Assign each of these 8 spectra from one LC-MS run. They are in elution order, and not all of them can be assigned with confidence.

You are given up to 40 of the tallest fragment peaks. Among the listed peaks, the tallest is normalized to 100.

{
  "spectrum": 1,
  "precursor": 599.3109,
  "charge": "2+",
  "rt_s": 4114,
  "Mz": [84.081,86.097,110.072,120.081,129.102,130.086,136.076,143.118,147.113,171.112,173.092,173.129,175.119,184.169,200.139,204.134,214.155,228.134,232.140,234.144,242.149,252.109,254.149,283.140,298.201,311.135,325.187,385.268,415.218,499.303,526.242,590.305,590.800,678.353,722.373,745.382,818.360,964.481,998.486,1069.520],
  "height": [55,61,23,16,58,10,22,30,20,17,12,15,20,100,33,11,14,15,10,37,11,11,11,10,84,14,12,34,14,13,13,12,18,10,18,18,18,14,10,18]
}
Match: KAM(diox)LPVYESK
Conf.: very likely
Peak annotations: 86.097 Imm-L/I, 129.102 y1-18, 84.081 Imm-K-17, 234.144 y2, 200.139 b2, 136.076 Imm-Y, 147.113 y1, 722.373 y6, 1069.520 y9, 590.800 p-17^2+, 964.481 b8, 590.305 p-18^2+, 130.086 y1-17, 998.486 y8

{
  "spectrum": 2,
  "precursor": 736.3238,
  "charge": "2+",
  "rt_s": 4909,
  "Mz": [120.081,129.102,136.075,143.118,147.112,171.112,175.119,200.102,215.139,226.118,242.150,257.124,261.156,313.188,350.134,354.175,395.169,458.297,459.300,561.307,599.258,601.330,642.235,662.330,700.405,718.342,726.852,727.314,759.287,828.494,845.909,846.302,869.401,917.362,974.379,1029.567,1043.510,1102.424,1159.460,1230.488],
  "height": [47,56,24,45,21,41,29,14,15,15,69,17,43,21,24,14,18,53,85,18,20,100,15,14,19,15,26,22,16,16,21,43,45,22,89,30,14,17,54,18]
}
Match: GIAAGQGASC(cam)GFGM(diox)R
Conf.: very likely
Peak annotations: 974.379 y9, 242.150 b3, 1159.460 y11, 120.081 Imm-F, 143.118 a2, 171.112 b2, 175.119 y1, 917.362 y8, 727.314 p-18^2+, 313.188 b4, 599.258 y5, 1230.488 y12, 395.169 y3, 1102.424 y10, 257.124 int. AGQ, 759.287 y6, 200.102 int. AAG

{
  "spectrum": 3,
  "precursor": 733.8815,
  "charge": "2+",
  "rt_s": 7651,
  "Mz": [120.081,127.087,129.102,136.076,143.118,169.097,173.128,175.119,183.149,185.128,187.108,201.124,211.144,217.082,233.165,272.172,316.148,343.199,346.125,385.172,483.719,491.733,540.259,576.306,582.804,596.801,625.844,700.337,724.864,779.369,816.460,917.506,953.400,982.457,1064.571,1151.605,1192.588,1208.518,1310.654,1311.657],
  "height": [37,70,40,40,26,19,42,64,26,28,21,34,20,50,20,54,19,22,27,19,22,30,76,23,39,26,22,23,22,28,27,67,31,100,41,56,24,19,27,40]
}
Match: TDVSFTEDVLK(cam)R
Conf.: toss-up
Other possibilities: TDVSFTE(cam)DVLKR [long shot]; TDVSFTED(cam)VLKR [long shot]
Peak annotations (top candidate): 917.506 y7, 175.119 y1, 1151.605 y9, 217.082 b2, 1064.571 y8, 120.081 Imm-F, 816.460 y6, 346.125 int. TED, 576.306 y9^2+, 625.844 y10^2+, 316.148 b3, 385.172 b4-18

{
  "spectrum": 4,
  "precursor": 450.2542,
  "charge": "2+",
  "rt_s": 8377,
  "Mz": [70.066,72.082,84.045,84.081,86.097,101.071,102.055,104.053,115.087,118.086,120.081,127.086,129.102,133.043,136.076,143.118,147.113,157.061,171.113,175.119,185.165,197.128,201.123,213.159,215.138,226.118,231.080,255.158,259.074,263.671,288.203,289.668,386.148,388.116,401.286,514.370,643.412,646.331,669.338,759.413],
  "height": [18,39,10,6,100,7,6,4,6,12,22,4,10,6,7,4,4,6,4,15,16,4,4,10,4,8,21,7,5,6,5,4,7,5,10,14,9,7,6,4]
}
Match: VIAPQC(cam)LV
Conf.: long shot
Peak annotations: 86.097 Imm-L/I, 72.082 Imm-V, 70.066 Imm-P, 185.165 a2, 118.086 y1, 84.045 Imm-Q-17, 213.159 b2, 226.118 int. PQ, 101.071 Imm-Q, 386.148 int. PQC(cam), 133.043 Imm-C(cam), 669.338 b6

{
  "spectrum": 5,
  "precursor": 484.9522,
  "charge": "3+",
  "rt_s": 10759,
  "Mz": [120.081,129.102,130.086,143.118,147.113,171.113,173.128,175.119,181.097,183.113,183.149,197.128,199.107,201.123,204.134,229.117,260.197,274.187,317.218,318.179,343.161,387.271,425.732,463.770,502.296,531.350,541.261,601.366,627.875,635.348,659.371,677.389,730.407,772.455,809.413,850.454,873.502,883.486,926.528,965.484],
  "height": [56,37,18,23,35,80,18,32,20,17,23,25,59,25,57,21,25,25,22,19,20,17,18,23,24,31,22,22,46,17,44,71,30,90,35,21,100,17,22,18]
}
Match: GGSLPLPVEVVEVR via the M+2 peak
Conf.: very likely
Peak annotations: 175.119 y1, 730.407 y6, 274.187 y2, 502.296 y4, 463.770 y8^2+, 601.366 y5, 926.528 y8

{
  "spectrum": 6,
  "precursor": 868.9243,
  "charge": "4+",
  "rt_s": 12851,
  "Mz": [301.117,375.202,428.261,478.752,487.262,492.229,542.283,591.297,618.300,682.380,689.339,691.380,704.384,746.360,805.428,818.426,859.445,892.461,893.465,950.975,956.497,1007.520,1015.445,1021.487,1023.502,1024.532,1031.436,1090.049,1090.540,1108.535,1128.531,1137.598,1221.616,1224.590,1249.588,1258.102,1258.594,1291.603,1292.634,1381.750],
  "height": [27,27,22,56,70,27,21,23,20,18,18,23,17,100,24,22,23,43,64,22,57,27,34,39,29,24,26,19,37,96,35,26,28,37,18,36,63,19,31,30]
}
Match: EHQLSSADFIYPLFVHEGTDVEPIGAMPGASR via the M+2 peak
Conf.: very likely
Peak annotations: 746.360 y8, 487.262 y5, 1258.594 b22^2+ iso1, 956.497 y10, 478.752 y10^2+, 1090.540 y21^2+, 1258.102 b22^2+, 1128.531 b10, 1015.445 b9, 859.445 y9, 618.300 y6, 1291.603 b11, 1249.588 b22-17^2+, 689.339 y7

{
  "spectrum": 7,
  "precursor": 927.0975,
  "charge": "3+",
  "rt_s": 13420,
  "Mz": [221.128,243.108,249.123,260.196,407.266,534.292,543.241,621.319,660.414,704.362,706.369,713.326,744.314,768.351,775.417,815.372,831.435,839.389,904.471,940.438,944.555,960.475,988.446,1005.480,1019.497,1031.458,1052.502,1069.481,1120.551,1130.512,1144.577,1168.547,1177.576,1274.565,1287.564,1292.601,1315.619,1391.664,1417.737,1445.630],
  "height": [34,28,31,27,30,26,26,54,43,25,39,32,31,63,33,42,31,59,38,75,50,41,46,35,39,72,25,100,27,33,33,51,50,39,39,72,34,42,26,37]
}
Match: ALETSQGWDPMAVVDGTDEDGPVFLK via the M+2 peak
Conf.: very likely
Peak annotations: 1292.601 y12, 1177.576 y11, 988.446 b9, 660.414 y6, 1391.664 y13, 1287.564 b12, 1019.497 y9, 904.471 y8, 407.266 y3, 1120.551 y10, 260.196 y2

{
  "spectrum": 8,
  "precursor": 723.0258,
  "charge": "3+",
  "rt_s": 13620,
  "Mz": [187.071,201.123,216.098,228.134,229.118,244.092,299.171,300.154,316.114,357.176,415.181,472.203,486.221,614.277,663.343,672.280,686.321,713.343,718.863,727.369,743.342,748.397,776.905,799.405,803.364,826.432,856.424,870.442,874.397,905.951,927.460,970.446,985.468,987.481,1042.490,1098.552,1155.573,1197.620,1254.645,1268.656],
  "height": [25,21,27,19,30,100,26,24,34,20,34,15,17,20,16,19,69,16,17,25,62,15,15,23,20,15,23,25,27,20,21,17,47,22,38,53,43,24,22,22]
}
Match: (cam)-ADIDAEVQAVIDAIGSSHGGGK
Conf.: likely
Other possibilities: AD(cam)IDAEVQAVIDAIGSSHGGGK [long shot]
Peak annotations (top candidate): 244.092 b2, 686.321 y8, 1098.552 y12, 985.468 y11, 316.114 int. DAE, 415.181 int. DIDA, 229.118 int. DI, 216.098 a2, 299.171 int. VQA, 870.442 y10, 187.071 int. DA, 1197.620 y13, 300.154 int. IDA, 799.405 y9, 1268.656 y14, 201.123 int. DI-28, 357.176 b3, 905.951 y19^2+, 228.134 int. VQ, 672.280 b6, 970.446 b9, 748.397 y16^2+, 472.203 b4

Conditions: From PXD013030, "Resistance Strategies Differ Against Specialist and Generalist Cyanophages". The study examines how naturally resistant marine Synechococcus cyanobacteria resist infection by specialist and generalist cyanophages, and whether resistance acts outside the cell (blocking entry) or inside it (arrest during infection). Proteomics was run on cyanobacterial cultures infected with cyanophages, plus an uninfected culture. The sample: organism: Synechococcus; treatment: cyanophage infection. Enzyme: trypsin. Peptides were fragmented with HCD and the spectra were recorded on Q Exactive.